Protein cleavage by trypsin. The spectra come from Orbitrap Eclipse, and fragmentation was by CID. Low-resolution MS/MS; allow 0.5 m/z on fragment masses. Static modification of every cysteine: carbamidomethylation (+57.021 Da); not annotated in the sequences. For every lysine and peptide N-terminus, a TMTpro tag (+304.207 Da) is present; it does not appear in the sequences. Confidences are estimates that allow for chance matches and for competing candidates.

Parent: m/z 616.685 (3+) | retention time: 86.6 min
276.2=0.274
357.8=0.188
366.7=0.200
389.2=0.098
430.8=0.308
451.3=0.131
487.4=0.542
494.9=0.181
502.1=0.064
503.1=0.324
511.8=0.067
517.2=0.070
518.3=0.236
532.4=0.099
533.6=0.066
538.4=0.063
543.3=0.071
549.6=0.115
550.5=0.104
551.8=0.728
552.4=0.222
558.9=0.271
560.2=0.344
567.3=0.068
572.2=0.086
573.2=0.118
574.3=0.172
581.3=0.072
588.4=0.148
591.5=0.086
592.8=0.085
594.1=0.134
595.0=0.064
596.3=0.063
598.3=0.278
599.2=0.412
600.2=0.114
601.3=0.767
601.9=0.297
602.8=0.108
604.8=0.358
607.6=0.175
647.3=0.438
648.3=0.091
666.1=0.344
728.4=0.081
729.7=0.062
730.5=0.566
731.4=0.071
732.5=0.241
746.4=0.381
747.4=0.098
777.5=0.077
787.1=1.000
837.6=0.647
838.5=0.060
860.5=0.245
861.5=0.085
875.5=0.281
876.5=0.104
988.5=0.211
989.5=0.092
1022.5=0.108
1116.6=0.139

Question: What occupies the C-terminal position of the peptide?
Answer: Arginine (R).

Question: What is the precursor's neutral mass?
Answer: The neutral mass is 1847.033 Da, from (m/z − 1.00728) × 3.

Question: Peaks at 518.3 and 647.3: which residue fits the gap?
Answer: Gap 129.0: glutamate (E), residue mass 129.0.

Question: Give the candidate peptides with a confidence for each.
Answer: {"INSLQLEVEELTR": "99%"}

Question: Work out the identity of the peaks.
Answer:
y(2)+	276.2
y(3)+	389.2
y(4)+	518.3
y(5)+	647.3
y(6)+	746.4
y(7)+	875.5
y(8)+	988.5
y(8)++	494.9
y(9)+	1116.6
y(9)++	558.9
b(2)+	532.4
b(4)+	732.5
b(5)+	860.5
b(5)++	430.8
b(6)++	487.4
b(7)++	551.8
b(8)++	601.3
b(9)++	666.1
b(10)++	730.5
b(11)++	787.1
b(12)++	837.6
y(6)-H2O+	728.4
y(5)+ M+1	648.3
y(6)+ M+1	747.4
b(5)+ M+1	861.5
y(7)+ M+1	876.5
y(8)+ M+1	989.5

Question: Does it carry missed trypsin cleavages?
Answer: There are none.

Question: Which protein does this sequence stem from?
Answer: Isoform 3 of Protein RUFY3 (RUFY3, Q7L099-3), residues 472 to 484 (other genes whose proteins hold it: 1).

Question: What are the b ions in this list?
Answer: b2, b4, b5, b6, b7, b8, b9, b10, b11 and b12.

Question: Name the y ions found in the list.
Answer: y2, y3, y4, y5, y6, y7, y8 and y9.